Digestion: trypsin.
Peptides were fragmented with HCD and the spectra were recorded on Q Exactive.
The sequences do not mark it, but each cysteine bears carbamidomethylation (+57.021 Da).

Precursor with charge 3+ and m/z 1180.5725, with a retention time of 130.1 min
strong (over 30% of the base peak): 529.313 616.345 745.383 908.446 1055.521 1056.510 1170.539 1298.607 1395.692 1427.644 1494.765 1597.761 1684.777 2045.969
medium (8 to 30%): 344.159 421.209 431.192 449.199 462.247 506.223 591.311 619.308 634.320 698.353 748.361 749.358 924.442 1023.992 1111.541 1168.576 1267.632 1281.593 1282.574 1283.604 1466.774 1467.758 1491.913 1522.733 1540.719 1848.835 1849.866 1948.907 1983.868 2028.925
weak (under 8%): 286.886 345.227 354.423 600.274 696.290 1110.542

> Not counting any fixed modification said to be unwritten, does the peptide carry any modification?
No modification to report.

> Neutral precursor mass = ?
The neutral mass is 3538.696 Da, from (m/z − 1.00728) × 3.

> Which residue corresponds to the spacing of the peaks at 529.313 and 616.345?
The residue mass of serine (S) is 87.032, which matches the gap of 87.032.

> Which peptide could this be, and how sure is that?
GAVPHTSHHWTALVPTYSGLEQDFYESPSAVR, probability 0.99

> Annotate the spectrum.
345.227 = y3+, 421.209 = int(YSGL), 462.247 = b5+, 506.223 = int(PTYSG), 529.313 = y5+, 616.345 = y6+, 619.308 = int(PTYSGL), 698.353 = b13++, 745.383 = y7+, 908.446 = y8+, 924.442 = b9+, 1055.521 = y9+, 1110.542 = b10+, 1170.539 = y10+, 1281.593 = y11-NH3+, 1298.607 = y11+, 1395.692 = b13+, 1427.644 = y12+, 1466.774 = a14+, 1494.765 = b14+, 1522.733 = y13-H2O+, 1540.719 = y13+, 1597.761 = y14+, 1684.777 = y15+, 1948.907 = y17+, 2028.925 = y18-NH3+, 2045.969 = y18+

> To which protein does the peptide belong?
Methyltransferase domain-containing protein (LtaPh_3402200, A0A640KX16, Leishmania tarentolae), residues 1054 to 1085.

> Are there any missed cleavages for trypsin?
Zero missed sites.